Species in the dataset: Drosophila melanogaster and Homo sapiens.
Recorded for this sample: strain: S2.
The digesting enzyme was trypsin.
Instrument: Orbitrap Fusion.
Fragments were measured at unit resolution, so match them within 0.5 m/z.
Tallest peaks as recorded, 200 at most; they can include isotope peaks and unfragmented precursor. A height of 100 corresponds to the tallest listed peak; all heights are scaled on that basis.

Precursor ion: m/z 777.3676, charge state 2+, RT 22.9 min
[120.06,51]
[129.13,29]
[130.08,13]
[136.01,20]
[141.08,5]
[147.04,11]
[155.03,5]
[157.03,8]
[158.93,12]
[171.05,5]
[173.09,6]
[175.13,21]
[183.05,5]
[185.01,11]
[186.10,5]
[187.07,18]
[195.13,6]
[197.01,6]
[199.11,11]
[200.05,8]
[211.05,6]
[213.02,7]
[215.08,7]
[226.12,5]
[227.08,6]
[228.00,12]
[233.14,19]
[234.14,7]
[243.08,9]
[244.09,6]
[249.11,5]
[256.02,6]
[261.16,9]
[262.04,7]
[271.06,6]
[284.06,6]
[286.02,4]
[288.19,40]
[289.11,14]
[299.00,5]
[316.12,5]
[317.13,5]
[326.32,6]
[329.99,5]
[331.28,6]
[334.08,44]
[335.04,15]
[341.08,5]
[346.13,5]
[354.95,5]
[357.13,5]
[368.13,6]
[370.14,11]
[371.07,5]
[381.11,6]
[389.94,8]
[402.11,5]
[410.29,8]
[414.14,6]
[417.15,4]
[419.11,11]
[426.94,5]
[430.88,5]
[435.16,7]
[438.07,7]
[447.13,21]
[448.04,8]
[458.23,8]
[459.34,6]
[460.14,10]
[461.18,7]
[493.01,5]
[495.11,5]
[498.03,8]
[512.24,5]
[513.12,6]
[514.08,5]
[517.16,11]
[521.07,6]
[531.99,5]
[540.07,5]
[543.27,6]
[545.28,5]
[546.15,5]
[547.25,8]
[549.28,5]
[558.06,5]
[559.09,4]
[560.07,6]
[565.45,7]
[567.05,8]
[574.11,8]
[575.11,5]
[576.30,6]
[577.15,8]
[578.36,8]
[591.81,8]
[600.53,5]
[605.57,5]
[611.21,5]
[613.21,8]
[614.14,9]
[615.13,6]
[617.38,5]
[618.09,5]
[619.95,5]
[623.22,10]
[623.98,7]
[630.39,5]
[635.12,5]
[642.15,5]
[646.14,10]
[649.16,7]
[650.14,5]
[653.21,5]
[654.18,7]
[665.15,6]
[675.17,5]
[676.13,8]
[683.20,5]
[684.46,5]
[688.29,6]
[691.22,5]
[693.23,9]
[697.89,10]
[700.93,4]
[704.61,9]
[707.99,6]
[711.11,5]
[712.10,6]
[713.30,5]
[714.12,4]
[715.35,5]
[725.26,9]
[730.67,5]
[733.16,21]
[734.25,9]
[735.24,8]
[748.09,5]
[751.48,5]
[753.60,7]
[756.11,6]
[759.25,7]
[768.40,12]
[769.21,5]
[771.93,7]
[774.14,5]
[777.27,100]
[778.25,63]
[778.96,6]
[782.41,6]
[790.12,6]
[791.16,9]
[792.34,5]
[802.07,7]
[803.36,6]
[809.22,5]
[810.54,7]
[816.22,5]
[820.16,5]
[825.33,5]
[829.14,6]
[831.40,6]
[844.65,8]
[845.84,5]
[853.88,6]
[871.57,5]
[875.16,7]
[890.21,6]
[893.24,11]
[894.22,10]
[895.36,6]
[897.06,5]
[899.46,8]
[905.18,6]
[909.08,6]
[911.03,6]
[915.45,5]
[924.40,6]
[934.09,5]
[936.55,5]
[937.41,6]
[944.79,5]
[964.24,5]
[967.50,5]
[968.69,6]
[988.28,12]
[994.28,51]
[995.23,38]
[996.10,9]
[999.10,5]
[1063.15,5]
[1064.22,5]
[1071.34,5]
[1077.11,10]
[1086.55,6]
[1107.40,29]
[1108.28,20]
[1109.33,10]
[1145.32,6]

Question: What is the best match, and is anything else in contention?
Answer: GEFIITC(cam)GTDGDIR, 0.99

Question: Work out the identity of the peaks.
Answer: y9 994.28, immonium F 120.06, b3 334.08, y2 288.19, y9 isotope 995.23, y10 1107.40, b4 447.13, y1 175.13, y7 733.16, y10 isotope 1108.28, b2 187.07, a2 158.93, precursor-H2O++ 768.40, y8 893.24, y4 460.14, y7 isotope 734.25, b4 isotope 448.04, y6 676.13, b3-H2O 316.12

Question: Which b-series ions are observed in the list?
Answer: b2, b3 and b4.

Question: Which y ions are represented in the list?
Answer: y1, y2, y4, y6, y7, y8, y9 and y10.

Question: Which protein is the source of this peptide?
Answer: Chromosome transmission fidelity 4 (Ctf4, Q494K2, Drosophila melanogaster), residues 25 to 38.